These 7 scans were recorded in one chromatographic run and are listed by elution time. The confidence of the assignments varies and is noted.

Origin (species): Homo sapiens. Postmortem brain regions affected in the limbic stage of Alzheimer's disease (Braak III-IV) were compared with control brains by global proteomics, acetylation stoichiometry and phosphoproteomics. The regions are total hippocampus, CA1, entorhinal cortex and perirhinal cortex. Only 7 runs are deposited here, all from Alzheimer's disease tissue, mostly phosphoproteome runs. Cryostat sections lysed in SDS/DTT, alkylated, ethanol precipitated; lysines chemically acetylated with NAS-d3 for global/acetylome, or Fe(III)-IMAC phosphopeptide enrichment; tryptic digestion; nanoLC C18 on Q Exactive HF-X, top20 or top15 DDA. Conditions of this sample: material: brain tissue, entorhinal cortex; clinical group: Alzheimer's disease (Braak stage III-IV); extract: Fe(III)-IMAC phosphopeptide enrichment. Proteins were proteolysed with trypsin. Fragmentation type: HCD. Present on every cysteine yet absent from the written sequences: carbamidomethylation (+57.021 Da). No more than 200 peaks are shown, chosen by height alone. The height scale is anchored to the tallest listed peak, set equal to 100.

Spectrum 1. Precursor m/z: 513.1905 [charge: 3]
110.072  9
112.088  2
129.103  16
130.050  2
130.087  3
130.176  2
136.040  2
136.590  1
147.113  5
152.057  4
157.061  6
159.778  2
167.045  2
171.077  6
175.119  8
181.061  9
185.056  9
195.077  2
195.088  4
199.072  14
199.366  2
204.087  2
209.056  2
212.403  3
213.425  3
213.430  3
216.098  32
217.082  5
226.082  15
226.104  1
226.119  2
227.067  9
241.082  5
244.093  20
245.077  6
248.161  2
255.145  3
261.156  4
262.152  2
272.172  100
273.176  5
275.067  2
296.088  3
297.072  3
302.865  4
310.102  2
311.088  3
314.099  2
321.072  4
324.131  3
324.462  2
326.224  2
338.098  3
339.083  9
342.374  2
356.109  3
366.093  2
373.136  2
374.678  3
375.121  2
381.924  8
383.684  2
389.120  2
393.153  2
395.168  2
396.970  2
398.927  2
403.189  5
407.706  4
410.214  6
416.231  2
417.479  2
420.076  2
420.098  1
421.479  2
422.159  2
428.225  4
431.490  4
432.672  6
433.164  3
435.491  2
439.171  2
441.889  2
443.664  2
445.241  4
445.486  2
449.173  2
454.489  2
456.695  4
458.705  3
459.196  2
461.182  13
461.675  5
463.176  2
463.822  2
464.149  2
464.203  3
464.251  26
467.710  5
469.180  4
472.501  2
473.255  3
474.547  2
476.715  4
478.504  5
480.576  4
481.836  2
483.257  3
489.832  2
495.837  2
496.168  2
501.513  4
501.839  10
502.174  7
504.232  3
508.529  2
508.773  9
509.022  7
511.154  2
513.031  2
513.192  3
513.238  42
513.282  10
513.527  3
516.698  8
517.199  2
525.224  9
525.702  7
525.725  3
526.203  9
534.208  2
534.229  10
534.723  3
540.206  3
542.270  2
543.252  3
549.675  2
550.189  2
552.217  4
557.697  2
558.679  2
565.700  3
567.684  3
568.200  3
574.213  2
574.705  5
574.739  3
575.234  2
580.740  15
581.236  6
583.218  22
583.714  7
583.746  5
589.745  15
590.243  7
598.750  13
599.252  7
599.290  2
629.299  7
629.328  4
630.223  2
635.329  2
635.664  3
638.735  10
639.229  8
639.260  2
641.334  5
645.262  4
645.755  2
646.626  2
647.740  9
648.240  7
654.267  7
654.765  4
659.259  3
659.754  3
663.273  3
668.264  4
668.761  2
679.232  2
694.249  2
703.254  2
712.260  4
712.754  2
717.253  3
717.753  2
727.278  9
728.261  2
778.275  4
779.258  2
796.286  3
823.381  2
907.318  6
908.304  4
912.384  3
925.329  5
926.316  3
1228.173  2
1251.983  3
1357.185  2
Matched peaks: y2 at 272.172, a2 at 216.098, y10++ at 583.218, b2 at 244.093, b2-H2O at 226.082, y8++ at 461.182, y11-H3PO4++ at 598.750, y11-H2O++ at 638.735, y10-H3PO4++ at 534.229, b2-NH3 at 227.067, y4 at 526.203, y6 at 727.278, y11++ at 647.740, H immonium at 110.072, y1 at 175.119, y9-H2O++ at 516.698, y9++ at 525.702, y11++ 13C at 648.240, y6-H3PO4 at 629.299, y11-H3PO4++ 13C at 599.252, int ED at 245.077, y7++ at 432.672, int ED-CO at 217.082, y10-NH3++ at 574.705, y2 13C at 273.176, int GH at 195.088, y9-H3PO4++ at 476.715, y4-H3PO4 at 428.225, y12++ at 712.260, y12-H3PO4++ at 663.273, precursor+++ at 513.192, b3-NH3 at 356.109, precursor+++ 13C at 513.527, y2-NH3 at 255.145, int EGH at 324.131, y5-H3PO4 at 542.270, y12-H2O++ at 703.254, y10-H2O++ at 574.213, b3 at 373.136, y9-H2O++ 13C at 517.199, y3 at 439.171, R-NH3 immonium at 112.088, y8-H3PO4 at 823.381, y7-H3PO4++ at 383.684, y2++ at 136.590
Hits:
- NEEDEGHSNSS[Phospho]PR (strong)
- NEEDEGHSNS[Phospho]SPR (very weak)
The fragments leave the site open.
PTMs: phosphorylation on S11 | Bond coverage: 11 of 12 | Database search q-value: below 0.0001 | Species: Homo sapiens | Neutral mass: 1536.550 Da | Residues the ladder does not order: S8-N9

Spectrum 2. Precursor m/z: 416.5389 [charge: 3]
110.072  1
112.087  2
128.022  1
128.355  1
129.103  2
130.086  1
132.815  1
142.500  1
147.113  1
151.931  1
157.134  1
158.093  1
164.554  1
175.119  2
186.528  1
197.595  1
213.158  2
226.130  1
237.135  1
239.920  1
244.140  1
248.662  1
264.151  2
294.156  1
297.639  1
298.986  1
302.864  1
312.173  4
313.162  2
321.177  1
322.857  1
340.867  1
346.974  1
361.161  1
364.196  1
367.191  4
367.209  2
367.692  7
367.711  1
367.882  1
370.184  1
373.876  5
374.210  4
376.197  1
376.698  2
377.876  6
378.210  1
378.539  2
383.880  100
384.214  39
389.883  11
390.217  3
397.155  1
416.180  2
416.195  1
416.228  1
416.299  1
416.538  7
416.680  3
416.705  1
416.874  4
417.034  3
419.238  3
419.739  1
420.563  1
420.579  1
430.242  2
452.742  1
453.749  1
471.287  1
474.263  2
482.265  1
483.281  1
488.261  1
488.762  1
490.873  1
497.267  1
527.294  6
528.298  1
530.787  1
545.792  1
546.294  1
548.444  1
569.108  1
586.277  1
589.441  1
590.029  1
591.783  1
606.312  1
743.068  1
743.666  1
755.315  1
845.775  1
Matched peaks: precursor-H3PO4+++ at 383.880, precursor-H3PO4+++ 13C at 384.214, precursor+++ at 416.538, y5 at 527.294, b6-H3PO4++ at 312.173, precursor+++ 13C at 416.874, y8++ at 419.238, y1 at 175.119, y5++ at 264.151, R-NH3 immonium at 112.087, y4 at 430.242, b3-H3PO4 at 313.162, y10-H3PO4++ at 497.267, b4-H3PO4 at 370.184, y5 13C at 528.298, b6++ at 361.161, b9-H3PO4++ at 452.742, y1-NH3 at 158.093, b2-H3PO4 at 226.130, y8++ 13C at 419.739, b10-H3PO4++ at 488.261
Hits:
- RS[Phospho]SGPRPPSAR (weak)
- RSS[Phospho]GPRPPSAR (weak)
The fragments leave the site open.
Species: Homo sapiens | Neutral mass: 1246.595 Da

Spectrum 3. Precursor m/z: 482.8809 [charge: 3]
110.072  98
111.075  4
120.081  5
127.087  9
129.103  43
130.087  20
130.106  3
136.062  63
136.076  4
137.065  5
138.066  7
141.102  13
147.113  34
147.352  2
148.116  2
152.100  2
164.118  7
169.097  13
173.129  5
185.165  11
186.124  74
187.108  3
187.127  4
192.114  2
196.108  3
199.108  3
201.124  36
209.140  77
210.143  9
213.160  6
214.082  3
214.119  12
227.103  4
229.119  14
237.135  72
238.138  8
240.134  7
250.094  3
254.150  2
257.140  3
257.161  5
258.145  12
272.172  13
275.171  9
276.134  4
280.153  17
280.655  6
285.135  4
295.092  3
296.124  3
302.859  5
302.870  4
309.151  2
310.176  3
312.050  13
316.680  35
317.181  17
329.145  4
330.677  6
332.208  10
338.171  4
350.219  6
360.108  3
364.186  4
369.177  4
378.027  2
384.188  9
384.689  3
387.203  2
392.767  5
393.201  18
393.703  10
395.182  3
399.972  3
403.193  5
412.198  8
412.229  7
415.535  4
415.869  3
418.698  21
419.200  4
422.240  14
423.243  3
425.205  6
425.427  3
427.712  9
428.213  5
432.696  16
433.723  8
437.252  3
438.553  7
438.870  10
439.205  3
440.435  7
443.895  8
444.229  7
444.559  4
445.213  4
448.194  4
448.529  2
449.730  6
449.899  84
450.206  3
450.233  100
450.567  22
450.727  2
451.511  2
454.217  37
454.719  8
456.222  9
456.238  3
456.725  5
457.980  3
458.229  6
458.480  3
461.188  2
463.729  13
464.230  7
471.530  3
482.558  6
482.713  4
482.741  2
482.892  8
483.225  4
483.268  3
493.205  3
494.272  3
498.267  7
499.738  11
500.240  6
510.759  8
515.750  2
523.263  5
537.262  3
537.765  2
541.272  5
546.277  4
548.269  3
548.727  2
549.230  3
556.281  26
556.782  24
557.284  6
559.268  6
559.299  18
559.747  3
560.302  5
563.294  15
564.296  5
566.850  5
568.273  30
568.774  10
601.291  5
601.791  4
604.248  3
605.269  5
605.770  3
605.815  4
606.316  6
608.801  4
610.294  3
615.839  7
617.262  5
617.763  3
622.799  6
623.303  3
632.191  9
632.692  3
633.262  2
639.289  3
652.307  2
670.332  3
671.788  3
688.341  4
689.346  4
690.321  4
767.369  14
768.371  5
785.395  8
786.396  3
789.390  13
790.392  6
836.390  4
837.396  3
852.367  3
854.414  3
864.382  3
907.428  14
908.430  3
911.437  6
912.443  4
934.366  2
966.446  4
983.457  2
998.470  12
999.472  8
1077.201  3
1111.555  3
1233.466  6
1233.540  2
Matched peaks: H immonium at 110.072, a2 at 186.124, y1-H2O at 129.103, y8-H3PO4++ at 454.217, y1 at 147.113, y10-H3PO4++ at 568.273, y7-H3PO4++ at 418.698, y1-NH3 at 130.087, y6 at 767.369, y8-H3PO4 at 907.428, y2-NH3 at 258.145, b2 at 214.119, y10-H3PO4++ 13C at 568.774, y6++ at 384.188, y2 at 275.171, y8-H3PO4++ 13C at 454.719, y9-H3PO4++ at 510.759, y3 at 412.229, b4-NH3 at 425.205, y6 13C at 768.371, y4 at 541.272, y2-H2O at 257.161, y4-H2O at 523.263, y10++ at 617.262, y7-H3PO4 at 836.390, b3 at 329.145, a2 13C at 187.127, y7-H3PO4++ 13C at 419.200, H immonium 13C at 111.075, y8-H3PO4 13C at 908.430, b2-H2O at 196.108, y9++ at 559.747, int PEEH at 493.205, y7-H3PO4 13C at 837.396, y6++ 13C at 384.689, y1-H2O 13C at 130.106, y10++ 13C at 617.763, y5-H2O at 652.307, y7 at 934.366, y1 13C at 148.116
Hits:
- NVDLAS[Phospho]PEEHQK (very strong)
PTMs: phosphorylation on S6 | Bond coverage: 8 of 11 | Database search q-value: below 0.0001 | Species: Homo sapiens | Neutral mass: 1445.621 Da | Residues the ladder does not order: N1-V2, L4-A5, P7-E8

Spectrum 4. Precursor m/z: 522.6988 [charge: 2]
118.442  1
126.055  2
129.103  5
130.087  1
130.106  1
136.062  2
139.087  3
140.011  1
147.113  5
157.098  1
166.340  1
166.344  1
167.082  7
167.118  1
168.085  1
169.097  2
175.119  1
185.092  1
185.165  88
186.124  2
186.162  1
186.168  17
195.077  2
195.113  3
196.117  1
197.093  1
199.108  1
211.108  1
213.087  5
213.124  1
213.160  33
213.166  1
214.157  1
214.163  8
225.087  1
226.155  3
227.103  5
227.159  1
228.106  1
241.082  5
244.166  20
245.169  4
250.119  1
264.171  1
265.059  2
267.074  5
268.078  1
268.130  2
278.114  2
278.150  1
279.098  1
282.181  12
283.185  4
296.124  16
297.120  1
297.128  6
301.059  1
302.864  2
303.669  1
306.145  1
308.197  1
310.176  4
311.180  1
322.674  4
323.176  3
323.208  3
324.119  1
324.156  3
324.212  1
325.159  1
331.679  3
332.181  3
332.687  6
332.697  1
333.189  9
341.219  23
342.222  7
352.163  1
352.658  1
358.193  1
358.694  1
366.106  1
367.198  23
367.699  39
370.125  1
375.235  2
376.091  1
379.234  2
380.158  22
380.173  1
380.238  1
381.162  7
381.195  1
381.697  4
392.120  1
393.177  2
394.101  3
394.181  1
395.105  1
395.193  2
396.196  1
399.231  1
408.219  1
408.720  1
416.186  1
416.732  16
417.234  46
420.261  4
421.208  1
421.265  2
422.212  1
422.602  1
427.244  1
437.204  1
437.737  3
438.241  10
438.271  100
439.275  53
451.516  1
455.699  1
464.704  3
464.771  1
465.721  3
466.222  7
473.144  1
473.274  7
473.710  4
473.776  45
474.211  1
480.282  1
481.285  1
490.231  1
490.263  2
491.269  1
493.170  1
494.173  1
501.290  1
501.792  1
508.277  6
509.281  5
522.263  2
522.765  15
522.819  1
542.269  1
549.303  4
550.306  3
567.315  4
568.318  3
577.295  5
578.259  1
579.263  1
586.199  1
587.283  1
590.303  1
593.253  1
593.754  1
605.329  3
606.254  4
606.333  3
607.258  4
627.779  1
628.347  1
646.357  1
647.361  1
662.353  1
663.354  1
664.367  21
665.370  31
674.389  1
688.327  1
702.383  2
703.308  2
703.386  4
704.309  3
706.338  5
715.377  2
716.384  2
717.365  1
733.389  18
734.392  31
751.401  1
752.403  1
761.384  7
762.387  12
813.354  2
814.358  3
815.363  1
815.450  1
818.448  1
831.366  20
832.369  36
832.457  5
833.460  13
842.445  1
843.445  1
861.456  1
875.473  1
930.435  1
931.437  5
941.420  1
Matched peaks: y5 at 577.295, b2-H3PO4 at 241.082, y6 at 706.338, precursor-H3PO4++ at 473.710, y4 at 490.263, y3 at 375.235, b3-H3PO4 at 370.125, y6-H2O at 688.327, y1 at 175.119, y4 13C at 491.269, precursor-H3PO4++ 13C at 474.211
Hits:
- [Acetyl]-S[Phospho]EESDSLR (strong)
PTMs: acetylation on the N-terminus and phosphorylation on S1 | Bond coverage: 5 of 7 | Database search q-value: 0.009 | Species: Homo sapiens | Neutral mass: 1043.383 Da | Residues the ladder does not order: S1-E2, S6-L7

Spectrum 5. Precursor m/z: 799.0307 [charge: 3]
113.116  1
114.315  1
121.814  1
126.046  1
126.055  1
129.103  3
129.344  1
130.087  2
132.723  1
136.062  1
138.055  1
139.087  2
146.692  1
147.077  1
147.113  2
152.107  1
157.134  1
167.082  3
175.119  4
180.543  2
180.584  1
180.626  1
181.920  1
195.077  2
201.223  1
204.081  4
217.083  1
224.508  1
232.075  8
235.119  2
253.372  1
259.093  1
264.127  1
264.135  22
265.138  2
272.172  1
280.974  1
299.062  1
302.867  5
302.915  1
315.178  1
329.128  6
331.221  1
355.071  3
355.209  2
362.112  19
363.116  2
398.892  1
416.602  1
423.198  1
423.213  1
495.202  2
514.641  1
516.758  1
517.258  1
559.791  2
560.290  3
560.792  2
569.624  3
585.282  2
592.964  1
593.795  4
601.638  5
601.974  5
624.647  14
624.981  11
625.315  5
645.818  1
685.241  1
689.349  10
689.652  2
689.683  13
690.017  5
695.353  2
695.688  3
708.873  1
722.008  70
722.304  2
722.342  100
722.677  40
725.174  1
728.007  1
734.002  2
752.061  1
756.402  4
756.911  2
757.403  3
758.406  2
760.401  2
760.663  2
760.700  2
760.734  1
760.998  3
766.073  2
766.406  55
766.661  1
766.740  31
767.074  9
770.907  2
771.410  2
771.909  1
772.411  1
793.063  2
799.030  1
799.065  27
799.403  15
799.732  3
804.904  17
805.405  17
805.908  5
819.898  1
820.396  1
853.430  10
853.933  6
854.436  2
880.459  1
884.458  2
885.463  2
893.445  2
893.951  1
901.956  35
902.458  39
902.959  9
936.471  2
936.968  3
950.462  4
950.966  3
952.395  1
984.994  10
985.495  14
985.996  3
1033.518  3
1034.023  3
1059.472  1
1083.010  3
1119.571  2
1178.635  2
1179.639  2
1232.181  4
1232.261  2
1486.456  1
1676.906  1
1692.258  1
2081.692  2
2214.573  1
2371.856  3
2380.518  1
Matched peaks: y19+++ 13C at 722.342, y19+++ at 722.008, y19+++ 13C2 at 722.677, y16++ 13C at 902.458, y16++ at 901.956, int PPS[Phospho] at 362.112, y14++ at 804.904, y14++ 13C at 805.405, y18-H3PO4++ 13C at 985.495, y18-H3PO4++ at 984.994, y15++ at 853.430, y16++ 13C2 at 902.959, b2 at 232.075, y15++ 13C at 853.933, b3 at 329.128, y14++ 13C2 at 805.908, a2 at 204.081, y10++ at 593.795, y1 at 175.119, y19-H3PO4++ 13C at 1034.023, y19-H3PO4++ at 1033.518, y17-H3PO4++ 13C at 936.968, y18-H3PO4++ 13C2 at 985.996, b5-H3PO4 at 495.202, y17-H3PO4++ at 936.471, y10-NH3++ at 585.282, int PPS[Phospho] 13C at 363.116, y16-NH3++ at 893.445, y15++ 13C2 at 854.436, y18+++ at 689.652, y16-NH3++ 13C at 893.951, precursor+++ at 799.030, y2 at 331.221
Hits:
- CAPPS[Phospho]PPPPVEPATQEEAERR (strong)
PTMs: phosphorylation on S5 | Bond coverage: 8 of 20 | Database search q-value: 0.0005 | Species: Homo sapiens | Neutral mass: 2394.070 Da | Residues the ladder does not order: C1-A2, P4-S5, P8-E11, P12-E19

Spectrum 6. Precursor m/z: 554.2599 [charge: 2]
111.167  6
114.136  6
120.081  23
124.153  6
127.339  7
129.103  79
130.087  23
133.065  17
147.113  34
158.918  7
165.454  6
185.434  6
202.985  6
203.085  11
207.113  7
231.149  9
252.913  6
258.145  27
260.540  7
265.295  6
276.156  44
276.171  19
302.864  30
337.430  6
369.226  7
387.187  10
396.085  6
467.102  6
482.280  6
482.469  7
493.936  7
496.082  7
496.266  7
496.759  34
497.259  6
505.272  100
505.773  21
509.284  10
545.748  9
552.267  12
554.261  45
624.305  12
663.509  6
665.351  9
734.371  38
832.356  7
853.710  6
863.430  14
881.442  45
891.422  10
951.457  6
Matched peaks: precursor-H3PO4++ at 505.272, y1-H2O at 129.103, precursor++ at 554.261, y7-H3PO4 at 881.442, y2 at 276.156, y6-H3PO4 at 734.371, y1 at 147.113, y2-H2O at 258.145, y1-NH3 at 130.087, F immonium at 120.081, precursor-H3PO4++ 13C at 505.773, b2 at 276.171, b7-H3PO4 at 863.430, y4 at 552.267, y3-H2O at 387.187, precursor-NH3++ at 545.748, y5 at 665.351
Hits:
- KFS[Phospho]IFEEK (very strong)
PTMs: phosphorylation on S3 | Bond coverage: 5 of 7 | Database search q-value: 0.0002 | Species: Homo sapiens | Neutral mass: 1106.505 Da | Residues the ladder does not order: K1-F2, F5-E6

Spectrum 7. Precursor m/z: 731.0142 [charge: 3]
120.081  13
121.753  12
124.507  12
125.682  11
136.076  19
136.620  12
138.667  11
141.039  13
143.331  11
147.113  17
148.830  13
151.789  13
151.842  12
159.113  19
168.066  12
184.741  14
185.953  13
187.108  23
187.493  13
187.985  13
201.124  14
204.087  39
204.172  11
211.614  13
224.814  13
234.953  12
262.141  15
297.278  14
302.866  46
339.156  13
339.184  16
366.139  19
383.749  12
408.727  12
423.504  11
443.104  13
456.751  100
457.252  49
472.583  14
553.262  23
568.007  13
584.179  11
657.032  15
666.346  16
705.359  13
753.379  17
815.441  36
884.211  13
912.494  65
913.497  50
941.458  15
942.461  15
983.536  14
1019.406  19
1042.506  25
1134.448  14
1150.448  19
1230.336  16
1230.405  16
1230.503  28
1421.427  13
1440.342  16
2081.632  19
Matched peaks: y8++ at 456.751, y8 at 912.494, y8 13C at 913.497, y8++ 13C at 457.252, y7 at 815.441, b2 at 187.108, a2 at 159.113, y9 at 983.536, F immonium at 120.081
Hits:
- SVATGPM[Oxidation]T[Phospho]PQAAAPPAFPEVR (weak)
- SVAT[Phospho]GPM[Oxidation]TPQAAAPPAFPEVR (very weak)
The fragments leave the site open.
Neutral mass: 2190.021 Da